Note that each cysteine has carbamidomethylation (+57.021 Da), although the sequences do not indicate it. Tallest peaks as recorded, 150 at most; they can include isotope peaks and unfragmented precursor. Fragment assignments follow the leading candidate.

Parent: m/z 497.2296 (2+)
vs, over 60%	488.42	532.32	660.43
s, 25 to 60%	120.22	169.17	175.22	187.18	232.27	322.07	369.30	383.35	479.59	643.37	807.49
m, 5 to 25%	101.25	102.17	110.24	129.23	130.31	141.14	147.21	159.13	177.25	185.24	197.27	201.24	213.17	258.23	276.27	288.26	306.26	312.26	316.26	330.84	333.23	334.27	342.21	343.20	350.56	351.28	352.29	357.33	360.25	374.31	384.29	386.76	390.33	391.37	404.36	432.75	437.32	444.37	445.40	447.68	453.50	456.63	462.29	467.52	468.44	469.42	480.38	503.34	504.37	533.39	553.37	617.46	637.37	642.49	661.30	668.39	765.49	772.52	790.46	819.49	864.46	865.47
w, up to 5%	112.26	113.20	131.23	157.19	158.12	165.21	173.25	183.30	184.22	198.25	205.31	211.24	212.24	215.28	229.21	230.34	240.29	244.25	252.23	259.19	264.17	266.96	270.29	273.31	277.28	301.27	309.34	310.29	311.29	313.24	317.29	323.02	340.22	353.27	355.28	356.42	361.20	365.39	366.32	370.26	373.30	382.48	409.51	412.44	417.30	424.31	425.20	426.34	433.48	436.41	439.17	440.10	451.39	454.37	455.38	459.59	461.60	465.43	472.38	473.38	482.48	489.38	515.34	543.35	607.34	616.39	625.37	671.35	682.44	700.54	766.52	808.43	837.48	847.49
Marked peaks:
| m/z | ion |
|---|---|
| 175.22 | y_1 |
| 232.27 | y_2 |
| 369.30 | y_3 |
| 532.32 | y_4 |
| 660.43 | y_5 |
| 330.84 | y_5++ |
| 807.49 | y_6 |
| 404.36 | y_6++ |
| 864.46 | y_7 |
| 432.75 | y_7++ |
| 187.18 | b_2 |
| 334.27 | b_3 |
| 462.29 | b_4 |
| 625.37 | b_5 |
| 819.49 | b_7 |
| 643.37 | y_5-NH3 |
| 169.17 | b_2-H2O |
| 316.26 | b_3-H2O |
| 444.37 | b_4-H2O |
| 607.34 | b_5-H2O |
| 102.17 | a_1 |
| 159.13 | a_2 |
| 306.26 | a_3 |
| 488.42 | parent-H2O++ |
| 110.24 | imm(H) |
| 120.22 | imm(F) |
| 370.26 | y_3 iso1 |
| 533.39 | y_4 iso1 |
| 661.30 | y_5 iso1 |
| 808.43 | y_6 iso1 |
| 865.47 | y_7 iso1 |
Plausible peptides:
  [+42.0106]-SGFQYHGR (confidence 85%)
  other (confidence 15%)
Mods: acetylation on the N-terminus
Chemical formula: C44H60N14O13
Monoisotopic mass: 992.4464 Da
Explained intensity: 51%
Cleavages seen: 7 of 7
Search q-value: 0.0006
Observed mass: 992.445 Da
Residues whose order the peaks leave open: none

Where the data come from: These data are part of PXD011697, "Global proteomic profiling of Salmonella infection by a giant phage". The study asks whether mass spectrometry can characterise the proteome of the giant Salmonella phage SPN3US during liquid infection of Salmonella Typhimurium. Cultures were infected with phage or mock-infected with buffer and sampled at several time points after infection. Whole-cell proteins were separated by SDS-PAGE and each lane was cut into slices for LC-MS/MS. Sample conditions: organism: Salmonella enterica serovar Typhimurium; material: cells; medium: M9CA medium with glucose. Digestion protease: trypsin. The mass spectrometer used for acquisition was Orbitrap Fusion Lumos. Low-resolution MS/MS; allow 0.5 m/z on fragment masses.